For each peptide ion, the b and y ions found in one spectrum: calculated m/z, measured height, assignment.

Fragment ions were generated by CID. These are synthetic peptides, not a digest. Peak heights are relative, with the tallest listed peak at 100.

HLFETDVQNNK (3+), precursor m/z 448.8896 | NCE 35
[131.081, 1] = y2^2
[147.113, 12] = y1
[188.103, 1] = y3^2
[251.150, 2] = b2
[252.132, 9] = y4^2
[261.156, 3] = y2
[264.134, 2] = b4^2
[301.666, 24] = y5^2
[314.658, 9] = b5^2
[359.180, 16] = y6^2
[372.172, 12] = b6^2
[375.199, 30] = y3
[398.219, 4] = b3
[409.704, 15] = y7^2
[421.706, 100] = b7^2
[474.225, 4] = y8^2
[485.735, 12] = b8^2
[503.257, 80] = y4
[527.261, 22] = b4
[542.757, 12] = b9^2
[599.778, 6] = b10^2
[602.326, 26] = y5
[604.301, 3] = y10^2
[628.309, 9] = b5
[717.353, 8] = y6
[743.336, 53] = b6
[818.400, 1] = y7
[842.404, 6] = b7
[1084.506, 1] = b9

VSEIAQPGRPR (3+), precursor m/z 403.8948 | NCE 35
[175.119, 1] = y1
[187.108, 11] = b2
[214.640, 1] = y3^2
[243.151, 1] = y4^2
[272.172, 1] = y2
[291.677, 5] = y5^2
[316.150, 3] = b3
[355.706, 3] = y6^2
[428.273, 1] = y3
[429.234, 3] = b4
[447.767, 31] = y8^2
[485.294, 1] = y4
[500.271, 1] = b5
[512.288, 100] = y9^2
[518.283, 1] = b10^2
[555.804, 32] = y10^2
[582.347, 1] = y5
[628.330, 1] = b6
[710.406, 1] = y6
[725.383, 1] = b7
[781.443, 1] = y7

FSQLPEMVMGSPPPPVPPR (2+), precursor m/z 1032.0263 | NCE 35
[363.166, 3] = b3
[369.224, 17] = y3
[468.293, 1] = y4
[472.272, 1] = y9^2
[476.250, 4] = b4
[565.346, 1] = y5
[566.303, 1] = y11^2
[573.303, 1] = b5
[662.398, 5] = y6
[681.357, 1] = y13^2
[702.346, 3] = b6
[745.878, 2] = y14^2
[759.451, 11] = y7
[794.405, 10] = y15^2
[833.386, 3] = b7
[850.947, 3] = y16^2
[856.504, 100] = y8
[932.455, 12] = b8
[943.536, 11] = y9
[958.492, 5] = y18^2
[1000.557, 42] = y10
[1063.495, 9] = b9
[1120.517, 7] = b10
[1131.598, 21] = y11
[1207.549, 48] = b11
[1230.666, 7] = y12
[1304.601, 4] = b12
[1361.707, 3] = y13
[1401.654, 2] = b13
[1490.749, 2] = y14
[1498.707, 1] = b14
[1587.802, 24] = y15
[1595.760, 1] = b15
[1694.828, 23] = b16
[1700.886, 1] = y16
[1791.881, 1] = b17
[1828.945, 1] = y17
[1888.934, 1] = b18
[1915.977, 1] = y18

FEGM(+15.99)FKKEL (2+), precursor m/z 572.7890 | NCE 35
[259.171, 1] = y4^2
[261.145, 2] = y2
[277.118, 20] = b2
[332.705, 1] = y5^2
[334.140, 7] = b3
[389.239, 14] = y3
[406.223, 1] = y6^2
[434.733, 61] = y7^2
[442.720, 8] = b7^2
[481.175, 7] = b4
[499.255, 14] = y8^2
[507.242, 100] = b8^2
[517.334, 6] = y4
[628.244, 4] = b5
[664.403, 10] = y5
[756.339, 7] = b6
[811.438, 2] = y6
[868.460, 27] = y7
[884.433, 15] = b7
[997.502, 2] = y8
[1013.476, 2] = b8

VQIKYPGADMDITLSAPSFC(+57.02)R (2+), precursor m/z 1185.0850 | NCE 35
[335.150, 1] = y2
[341.218, 2] = b3
[469.313, 5] = b4
[482.218, 1] = y3
[552.281, 1] = b10^2
[569.250, 3] = y4
[576.298, 1] = y10^2
[632.377, 29] = b5
[666.303, 20] = y5
[666.337, 20] = b12^2
[699.331, 1] = y12^2
[716.861, 2] = b13^2
[729.429, 1] = b6
[737.340, 9] = y6
[756.845, 1] = y13^2
[773.403, 1] = b14^2
[786.451, 1] = b7
[792.363, 1] = y14^2
[824.372, 15] = y7
[852.437, 1] = b16^2
[857.488, 2] = b8
[869.400, 6] = y16^2
[937.456, 8] = y8
[944.480, 1] = b18^2
[950.932, 7] = y17^2
[972.515, 9] = b9
[1014.979, 12] = y18^2
[1038.504, 15] = y9
[1071.522, 17] = y19^2
[1098.029, 2] = b20^2
[1103.555, 4] = b10
[1151.588, 25] = y10
[1218.582, 10] = b11
[1266.615, 5] = y11
[1331.666, 5] = b12
[1397.655, 21] = y12
[1432.714, 1] = b13
[1512.682, 7] = y13
[1545.798, 6] = b14
[1583.719, 4] = y14
[1632.830, 4] = b15
[1640.741, 7] = y15
[1703.867, 8] = b16
[1737.793, 100] = y16
[1800.920, 1] = b17
[1887.952, 1] = b18
[1900.857, 21] = y17

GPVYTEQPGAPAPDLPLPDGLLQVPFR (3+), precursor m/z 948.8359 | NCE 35
[322.187, 2] = y2
[380.229, 1] = y6^2
[417.213, 5] = b4
[419.240, 43] = y3
[518.261, 29] = b5
[518.309, 29] = y4
[571.322, 72] = y10^2
[646.367, 21] = y5
[647.304, 21] = b6
[759.451, 36] = y6
[775.362, 48] = b7
[790.446, 5] = y14^2
[872.535, 20] = y7
[874.491, 15] = y16^2
[929.436, 27] = b9
[929.557, 27] = y8
[958.536, 3] = y18^2
[987.046, 7] = y19^2
[1000.473, 100] = b10
[1044.584, 16] = y9
[1097.526, 8] = b11
[1141.636, 84] = y10
[1164.123, 10] = y22^2
[1168.563, 68] = b12
[1214.647, 78] = y23^2
[1254.720, 4] = y11
[1265.616, 7] = b13
[1345.713, 6] = y25^2
[1351.773, 24] = y12
[1380.643, 11] = b14
[1394.239, 4] = y26^2
[1464.857, 2] = y13
[1493.727, 28] = b15
[1579.884, 1] = y14
[1590.780, 1] = b16
[1676.937, 1] = y15
[1703.864, 17] = b17
[1800.917, 1] = b18
[1915.944, 1] = b19
[1916.064, 1] = y18
[1973.085, 1] = y19

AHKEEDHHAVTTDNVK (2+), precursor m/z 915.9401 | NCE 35
[337.198, 8] = b3
[360.224, 13] = y3
[466.241, 5] = b4
[475.251, 9] = y4
[528.236, 2] = b9^2
[561.289, 1] = y10^2
[576.299, 19] = y5
[595.283, 4] = b5
[677.346, 42] = y6
[678.818, 6] = b12^2
[683.323, 2] = y12^2
[710.310, 72] = b6
[776.415, 27] = y7
[811.892, 63] = y14^2
[842.887, 81] = b15^2
[847.369, 65] = b7
[847.452, 65] = y8
[880.422, 5] = y15^2
[984.428, 61] = b8
[984.511, 61] = y9
[1055.465, 19] = b9
[1121.570, 100] = y10
[1154.534, 51] = b10
[1236.597, 15] = y11
[1255.581, 6] = b11
[1356.629, 3] = b12
[1365.639, 11] = y12
[1471.656, 27] = b13
[1494.682, 10] = y13
[1585.699, 1] = b14
[1622.777, 1] = y14

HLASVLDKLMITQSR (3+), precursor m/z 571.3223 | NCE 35
[175.119, 2] = y1
[195.608, 1] = y3^2
[205.113, 1] = b4^2
[246.132, 1] = y4^2
[251.150, 28] = b2
[262.151, 4] = y2
[302.674, 1] = y5^2
[311.190, 1] = b6^2
[322.187, 5] = b3
[368.195, 1] = y6^2
[368.703, 1] = b7^2
[390.210, 9] = y3
[409.219, 4] = b4
[424.737, 6] = y7^2
[432.751, 2] = b8^2
[489.293, 41] = b9^2
[491.257, 40] = y4
[508.288, 11] = b5
[546.298, 9] = y9^2
[554.813, 20] = b10^2
[602.840, 6] = y10^2
[604.341, 51] = y5
[611.355, 7] = b11^2
[621.372, 20] = b6
[652.374, 4] = y11^2
[661.879, 5] = b12^2
[695.890, 13] = y12^2
[725.908, 4] = b13^2
[731.408, 100] = y13^2
[735.382, 74] = y6
[736.399, 56] = b7
[769.424, 4] = b14^2
[787.950, 35] = y14^2
[848.466, 31] = y7
[864.494, 15] = b8
[976.561, 2] = y8
[977.578, 3] = b9
[1091.588, 2] = y9
[1108.618, 1] = b10
[1204.672, 1] = y10
[1221.702, 1] = b11

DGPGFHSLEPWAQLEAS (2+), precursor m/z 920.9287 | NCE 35
[270.108, 1] = b3
[306.130, 1] = y3
[327.130, 1] = b4
[406.190, 1] = b8^2
[419.214, 3] = y4
[474.198, 1] = b5
[519.238, 1] = b10^2
[547.272, 5] = y5
[611.257, 2] = b6
[612.278, 1] = b11^2
[618.309, 3] = y6
[647.796, 3] = b12^2
[684.333, 1] = y12^2
[698.289, 1] = b7
[711.826, 12] = b13^2
[768.367, 27] = b14^2
[786.378, 1] = y14^2
[804.389, 4] = y7
[811.373, 11] = b8
[832.889, 100] = b15^2
[834.904, 6] = y15^2
[863.415, 5] = y16^2
[868.407, 80] = b16^2
[901.441, 50] = y8
[940.416, 69] = b9
[1030.484, 5] = y9
[1037.469, 2] = b10
[1143.568, 1] = y10
[1223.548, 15] = b11
[1230.600, 1] = y11
[1294.585, 23] = b12
[1367.659, 1] = y12
[1422.644, 18] = b13
[1514.727, 1] = y13
[1535.728, 9] = b14
[1571.749, 1] = y14
[1664.770, 1] = b15

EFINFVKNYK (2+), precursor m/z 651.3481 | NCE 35
[277.118, 25] = b2
[310.176, 14] = y2
[326.195, 1] = y5^2
[390.202, 6] = b3
[399.729, 1] = y6^2
[424.219, 49] = y3
[439.742, 1] = b7^2
[456.751, 17] = y7^2
[496.764, 1] = b8^2
[504.245, 8] = b4
[513.293, 69] = y8^2
[552.314, 49] = y4
[578.295, 5] = b9^2
[586.827, 56] = y9^2
[750.382, 13] = b6
[798.451, 50] = y6
[878.477, 5] = b7
[912.494, 100] = y7
[992.520, 12] = b8
[1025.578, 31] = y8
[1155.583, 19] = b9
[1172.646, 1] = y9

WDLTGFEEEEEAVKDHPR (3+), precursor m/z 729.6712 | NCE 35
[262.632, 1] = y4^2
[272.172, 3] = y2
[302.114, 12] = b2
[326.680, 2] = y5^2
[376.214, 1] = y6^2
[409.231, 10] = y3
[411.733, 2] = y7^2
[415.198, 5] = b3
[476.254, 2] = y8^2
[516.245, 6] = b4
[524.258, 3] = y4
[573.267, 4] = b5
[605.297, 5] = y10^2
[652.353, 6] = y5
[669.818, 14] = y11^2
[720.335, 19] = b6
[734.339, 5] = y12^2
[751.421, 2] = y6
[807.873, 27] = y13^2
[822.458, 2] = y7
[832.378, 3] = b14^2
[836.384, 94] = y14^2
[849.378, 4] = b7
[886.908, 92] = y15^2
[889.891, 6] = b15^2
[943.450, 100] = y16^2
[951.501, 2] = y8
[958.421, 2] = b16^2
[978.420, 4] = b8
[1000.963, 29] = y17^2
[1006.947, 4] = b17^2
[1080.543, 1] = y9
[1107.463, 1] = b9
[1209.586, 1] = y10
[1236.505, 1] = b10
[1338.628, 1] = y11
[1365.548, 1] = b11
[1436.585, 1] = b12
[1535.654, 1] = b13
[1663.749, 1] = b14

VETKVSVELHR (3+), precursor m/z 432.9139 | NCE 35
[156.593, 1] = y2^2
[175.119, 4] = y1
[213.135, 4] = y3^2
[229.118, 14] = b2
[279.168, 1] = b5^2
[312.178, 9] = y2
[322.684, 1] = b6^2
[327.190, 3] = y5^2
[330.166, 1] = b3
[370.706, 2] = y6^2
[372.219, 13] = b7^2
[420.240, 3] = y7^2
[425.262, 13] = y3
[458.261, 2] = b4
[484.288, 5] = y8^2
[493.282, 2] = b9^2
[534.812, 100] = y9^2
[554.305, 12] = y4
[557.329, 4] = b5
[561.811, 4] = b10^2
[599.333, 33] = y10^2
[644.361, 3] = b6
[653.373, 2] = y5
[740.405, 3] = y6
[743.430, 2] = b7
[839.473, 3] = y7
[872.472, 2] = b8
[967.568, 1] = y8
[985.556, 1] = b9

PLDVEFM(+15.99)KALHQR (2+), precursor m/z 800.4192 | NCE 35
[303.178, 29] = y2
[326.171, 27] = b3
[376.730, 9] = y6^2
[425.239, 14] = b4
[440.236, 59] = y3
[450.248, 3] = y7^2
[524.263, 10] = b9^2
[553.320, 57] = y4
[554.282, 48] = b5
[588.303, 18] = y9^2
[624.358, 78] = y5
[637.837, 100] = y10^2
[649.334, 4] = b11^2
[701.350, 24] = b6
[713.363, 18] = b12^2
[751.893, 25] = y12^2
[752.453, 63] = y6
[848.386, 11] = b7
[899.488, 31] = y7
[976.481, 21] = b8
[1046.556, 58] = y8
[1047.518, 34] = b9
[1160.602, 28] = b10
[1175.599, 45] = y9
[1274.667, 4] = y10
[1297.661, 18] = b11
[1389.694, 1] = y11
[1425.719, 26] = b12

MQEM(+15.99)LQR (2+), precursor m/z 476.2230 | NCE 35
[175.119, 7] = y1
[260.106, 28] = b2
[282.152, 1] = y4^2
[303.178, 10] = y2
[346.673, 1] = y5^2
[389.149, 8] = b3
[410.703, 18] = y6^2
[416.262, 9] = y3
[536.184, 3] = b4
[563.297, 14] = y4
[649.268, 5] = b5
[692.340, 100] = y5
[777.327, 8] = b6
[820.398, 11] = y6